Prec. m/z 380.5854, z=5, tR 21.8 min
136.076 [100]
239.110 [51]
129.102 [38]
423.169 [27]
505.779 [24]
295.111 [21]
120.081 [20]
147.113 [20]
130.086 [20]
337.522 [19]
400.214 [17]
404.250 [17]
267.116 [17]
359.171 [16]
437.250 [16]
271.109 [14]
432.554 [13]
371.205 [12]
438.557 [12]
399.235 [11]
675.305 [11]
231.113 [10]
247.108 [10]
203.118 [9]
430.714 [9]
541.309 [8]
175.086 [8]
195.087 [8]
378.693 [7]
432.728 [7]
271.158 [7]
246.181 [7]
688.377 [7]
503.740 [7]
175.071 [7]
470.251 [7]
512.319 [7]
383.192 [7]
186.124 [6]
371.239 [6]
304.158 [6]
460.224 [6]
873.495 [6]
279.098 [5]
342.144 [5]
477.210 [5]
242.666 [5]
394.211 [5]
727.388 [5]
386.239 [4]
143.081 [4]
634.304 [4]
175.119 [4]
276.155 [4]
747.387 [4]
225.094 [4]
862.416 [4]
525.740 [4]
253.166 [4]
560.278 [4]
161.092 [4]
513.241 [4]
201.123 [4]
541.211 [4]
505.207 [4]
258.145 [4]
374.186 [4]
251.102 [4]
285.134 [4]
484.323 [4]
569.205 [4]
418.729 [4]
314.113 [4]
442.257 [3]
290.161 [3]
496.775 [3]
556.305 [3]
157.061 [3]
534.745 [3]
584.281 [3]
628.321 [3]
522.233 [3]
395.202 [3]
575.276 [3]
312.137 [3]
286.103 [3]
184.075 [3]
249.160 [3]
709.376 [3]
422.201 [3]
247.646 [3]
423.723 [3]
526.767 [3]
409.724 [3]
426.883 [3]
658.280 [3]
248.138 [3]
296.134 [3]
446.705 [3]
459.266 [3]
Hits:
* M[Oxidation]FQYDSTHGKFHGTVK [99%]
Modified residues: oxidation on M1; Calculated monoisotopic mass: 1897.8781 Da; Mass error: +6.6 ppm; Intensity explained: 59%; Cleavages seen: 12 of 15; Protein: Glyceraldehyde-3-phosphate dehydrogenase (GAPDH, P04406); Location: 46-61; Species: Homo sapiens; Residues the ladder does not order: M1-F2, G9-K10, G13-T14
Ions assigned: 147.113 y1 | 246.181 y2 | 404.250 y4 | 541.309 y5 | 271.158 y5(2+) | 688.377 y6 | 873.495 y8 | 437.250 y8(2+) | 505.779 y9(2+) | 337.522 y9(3+) | 556.305 y10(2+) | 371.205 y10(3+) | 400.214 y11(3+) | 438.557 y12(3+) | 295.111 b2 | 423.169 b3 | 129.102 y1-H2O | 130.086 y1-NH3 | 386.239 y4-H2O | 496.775 y9-H2O(2+) | 231.113 b2-CH4SO | 359.171 b3-CH4SO | 522.233 b4-CH4SO | 569.205 b4-NH3 | 267.116 a2 | 186.124 int(GK) | 195.087 int(HG) | 201.123 int(TV) | 251.102 int(YD-CO) | 258.145 int(GTV) | 279.098 int(YD) | 285.134 int(FH) | 296.134 int(THG) | 395.202 int(HGTV) | 470.251 int(HGKF) | 120.081 Imm-F | 136.076 Imm-Y

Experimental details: Biological source: Homo sapiens. Conditions of this sample: clinical group: histologically normal; time: fetal; material: heart; extract: basic reversed-phase peptide fractionation; method: basic reversed-phase fractionation, LTQ Orbitrap Elite; fraction: 08. For these spectra the fragmentation method was HCD.